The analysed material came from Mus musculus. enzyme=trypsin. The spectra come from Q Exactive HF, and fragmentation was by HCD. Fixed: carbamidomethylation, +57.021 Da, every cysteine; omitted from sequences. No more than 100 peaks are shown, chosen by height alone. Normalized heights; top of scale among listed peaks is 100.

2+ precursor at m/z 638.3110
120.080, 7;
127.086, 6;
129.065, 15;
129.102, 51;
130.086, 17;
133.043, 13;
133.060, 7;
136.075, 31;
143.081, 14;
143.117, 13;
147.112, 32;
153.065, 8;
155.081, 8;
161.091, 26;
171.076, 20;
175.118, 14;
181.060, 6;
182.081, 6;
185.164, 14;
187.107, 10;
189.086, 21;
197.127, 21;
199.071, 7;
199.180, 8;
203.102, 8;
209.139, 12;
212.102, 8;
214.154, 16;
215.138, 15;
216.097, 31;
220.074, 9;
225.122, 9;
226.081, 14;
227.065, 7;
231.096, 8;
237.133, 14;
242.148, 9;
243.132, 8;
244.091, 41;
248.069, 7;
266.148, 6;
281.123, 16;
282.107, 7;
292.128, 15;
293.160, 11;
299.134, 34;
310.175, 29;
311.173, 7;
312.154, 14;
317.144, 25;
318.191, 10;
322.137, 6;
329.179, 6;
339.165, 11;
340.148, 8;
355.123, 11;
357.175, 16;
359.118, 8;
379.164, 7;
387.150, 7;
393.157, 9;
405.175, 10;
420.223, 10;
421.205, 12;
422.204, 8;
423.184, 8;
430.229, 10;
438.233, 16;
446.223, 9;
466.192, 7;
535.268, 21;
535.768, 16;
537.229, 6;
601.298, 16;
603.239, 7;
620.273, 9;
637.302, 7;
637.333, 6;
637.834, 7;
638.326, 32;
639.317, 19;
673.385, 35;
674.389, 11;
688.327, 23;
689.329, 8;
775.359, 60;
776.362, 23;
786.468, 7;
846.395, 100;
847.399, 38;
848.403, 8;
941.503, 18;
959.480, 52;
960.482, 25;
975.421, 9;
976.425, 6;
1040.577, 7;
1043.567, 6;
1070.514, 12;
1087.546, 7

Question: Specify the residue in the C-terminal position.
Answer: Lysine [K].

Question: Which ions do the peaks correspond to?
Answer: 147.112 -> y1 +K, 310.175 -> y2 +Y, 438.233 -> y3 +Q, 601.298 -> y4 +Y, 688.327 -> y5 +S, 775.359 -> y6 +S, 846.395 -> y7 +A, 959.480 -> y8 +L, 1087.546 -> y9 +Q, 189.086 -> b2 +TS, 317.144 -> b3 +Q, 430.229 -> b4 +L, 129.102 -> y1-H2O, 130.086 -> y1-NH3, 420.223 -> y3-H2O, 421.205 -> y3-NH3, 1070.514 -> y9-NH3, 535.268 -> y9-H2O++, 171.076 -> b2-H2O, 299.134 -> b3-H2O, 161.091 -> a2, 311.173 -> SQL-H2O internal, 329.179 -> SQL internal, 466.192 -> SSYQ internal, 136.075 -> Y immonium, 535.768 -> y9-H2O++ iso1, 689.329 -> y5 iso1, 776.362 -> y6 iso1, 847.399 -> y7 iso1, 848.403 -> y7 iso2, 960.482 -> y8 iso1

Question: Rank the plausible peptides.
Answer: TSQLASSYQYK (prob. 99%)

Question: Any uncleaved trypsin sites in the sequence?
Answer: No site was missed.

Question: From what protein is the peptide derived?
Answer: Nebulin (Neb, A0A571BF58), residues 6617 to 6627 (other genes whose proteins hold it: 1).

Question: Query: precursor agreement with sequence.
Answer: Theory gives m/z 638.3144; the error is then -5.4 ppm.